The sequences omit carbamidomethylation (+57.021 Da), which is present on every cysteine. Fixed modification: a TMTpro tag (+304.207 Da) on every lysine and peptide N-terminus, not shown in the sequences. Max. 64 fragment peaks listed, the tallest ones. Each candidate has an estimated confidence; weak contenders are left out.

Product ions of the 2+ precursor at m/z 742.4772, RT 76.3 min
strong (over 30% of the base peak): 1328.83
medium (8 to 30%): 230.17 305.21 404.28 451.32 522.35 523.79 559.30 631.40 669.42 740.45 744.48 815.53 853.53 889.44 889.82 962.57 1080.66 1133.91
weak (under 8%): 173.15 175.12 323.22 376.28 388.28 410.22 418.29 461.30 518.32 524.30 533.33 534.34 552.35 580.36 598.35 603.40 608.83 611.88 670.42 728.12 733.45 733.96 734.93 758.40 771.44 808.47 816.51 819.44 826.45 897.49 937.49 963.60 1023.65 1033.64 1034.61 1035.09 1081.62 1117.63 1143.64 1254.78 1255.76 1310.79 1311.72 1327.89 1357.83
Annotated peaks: 451.32 y1 +K, 522.35 y2 +A, 669.42 y3 +F, 740.45 y4 +A, 853.53 y5 +L, 1023.65 y7 +GL, 1080.66 y8 +G, 404.28 b1 +V, 461.30 b2 +G, 518.32 b3 +G, 631.40 b4 +L, 744.48 b5 +L, 815.53 b6 +A, 1033.64 b8 +FA, 376.28 a1, 733.96 precursor-NH3++, 305.21 cleaved tag
Sequence: VGGLLAFAK (90%)
PTMs: only the fixed ones
Elemental formula: C58[13C]14H120N12[15N]4O16
Theoretical neutral mass: 1482.9419 Da
Precursor mass error: -1.4 ppm
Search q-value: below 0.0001
Order not fixed by the main ion series: none

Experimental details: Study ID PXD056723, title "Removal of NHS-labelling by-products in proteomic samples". Species listed for the study: Homo sapiens and Bos taurus. Peptides were produced with trypsin as the protease. Tandem mass spectra were obtained on Orbitrap Ascend by means of HCD fragmentation.